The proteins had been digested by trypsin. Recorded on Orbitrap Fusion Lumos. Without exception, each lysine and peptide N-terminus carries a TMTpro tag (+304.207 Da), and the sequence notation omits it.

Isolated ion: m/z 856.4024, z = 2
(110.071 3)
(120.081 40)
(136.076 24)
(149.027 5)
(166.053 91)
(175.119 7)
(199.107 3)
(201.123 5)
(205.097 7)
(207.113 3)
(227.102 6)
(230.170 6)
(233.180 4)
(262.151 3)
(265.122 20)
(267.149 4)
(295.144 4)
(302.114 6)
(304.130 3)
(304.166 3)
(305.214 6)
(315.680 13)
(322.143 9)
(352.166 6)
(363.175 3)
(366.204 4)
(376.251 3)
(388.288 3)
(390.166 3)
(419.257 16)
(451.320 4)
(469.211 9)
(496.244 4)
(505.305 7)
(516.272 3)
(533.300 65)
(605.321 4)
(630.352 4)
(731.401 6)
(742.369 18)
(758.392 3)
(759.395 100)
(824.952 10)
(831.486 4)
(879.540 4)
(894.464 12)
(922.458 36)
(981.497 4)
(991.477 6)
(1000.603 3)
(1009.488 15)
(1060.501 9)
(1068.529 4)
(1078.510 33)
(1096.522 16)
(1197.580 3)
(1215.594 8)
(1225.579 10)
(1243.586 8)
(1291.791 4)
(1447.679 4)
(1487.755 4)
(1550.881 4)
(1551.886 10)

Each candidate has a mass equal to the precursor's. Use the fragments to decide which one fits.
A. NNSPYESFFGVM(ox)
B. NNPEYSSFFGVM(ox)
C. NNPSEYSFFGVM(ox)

Option B, NNPEYSSFFGVM(ox). The b and y ions that match come to 10 for A, 13 for B and 11 for C.

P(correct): 99%
Peak labels:
b4 759.395
y1 166.053
b2 533.300
immonium F 120.081
b5 922.458
b7-H2O 1078.510
immonium Y 136.076
y2 265.122
b4-NH3 742.369
b7 1096.522
b1 419.257
b6 1009.488
a5 894.464
b8-H2O 1225.579
y3 322.143
y4 469.211
b8 1243.586
a8 1215.594
internal FG 205.097
a2 505.305
internal FFG 352.166
internal PE 227.102
cleaved tag 305.214
b6-H2O 991.477
a4 731.401
y2-CH4SO 201.123
internal FF-CO 267.149
internal FF 295.144
a7 1068.529
a6 981.497
b10 1447.679
b3 630.352
internal PEY 390.166
internal FGV 304.166
y3-H2O 304.130
internal PE-CO 199.107
b2-NH3 516.272